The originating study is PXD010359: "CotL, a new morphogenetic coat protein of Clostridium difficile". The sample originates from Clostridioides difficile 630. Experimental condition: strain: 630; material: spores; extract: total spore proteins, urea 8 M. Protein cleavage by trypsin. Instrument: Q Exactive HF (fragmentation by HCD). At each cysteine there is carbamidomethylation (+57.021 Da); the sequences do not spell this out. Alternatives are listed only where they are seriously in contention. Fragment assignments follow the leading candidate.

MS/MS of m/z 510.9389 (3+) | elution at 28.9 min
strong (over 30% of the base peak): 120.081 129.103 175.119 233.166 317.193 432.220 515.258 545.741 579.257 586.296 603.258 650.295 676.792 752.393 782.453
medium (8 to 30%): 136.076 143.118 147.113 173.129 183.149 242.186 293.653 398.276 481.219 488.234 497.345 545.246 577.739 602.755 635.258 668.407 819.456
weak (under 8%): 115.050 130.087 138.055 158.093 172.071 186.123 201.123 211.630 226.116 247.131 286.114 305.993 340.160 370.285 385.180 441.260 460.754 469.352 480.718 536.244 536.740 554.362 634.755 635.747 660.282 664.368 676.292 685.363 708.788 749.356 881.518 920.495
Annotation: 175.119 [y1 +R], 317.193 [y3 +AA], 432.220 [y4 +D], 579.257 [y5 +M(+15.99)], 650.295 [y6 +A], 749.356 [y7 +V], 398.276 [b4], 497.345 [b5 +V], 554.362 [b6 +G], 668.407 [b8 +GG], 782.453 [b9 +N], 881.518 [b10 +V], 441.260 [b10 2+], 158.093 [y1-NH3], 515.258 [y5-CH4SO], 586.296 [y6-CH4SO], 685.363 [y7-CH4SO], 480.718 [y10-NH3 2+], 370.285 [a4], 469.352 [a5], 172.071 [int GGG], 286.114 [int GGGN]
Peptide call: KVAVVGGGNVAM(+15.99)DAAR - firm
Mods: oxidation on M12; Chemical formula: C63H111N21O21S; Monoisotopic mass: 1529.7984 Da; Explained intensity: 48%; Backbone bonds with an ion: 10 of 15; Organism: Clostridioides difficile; Order taken from the database: K1-V4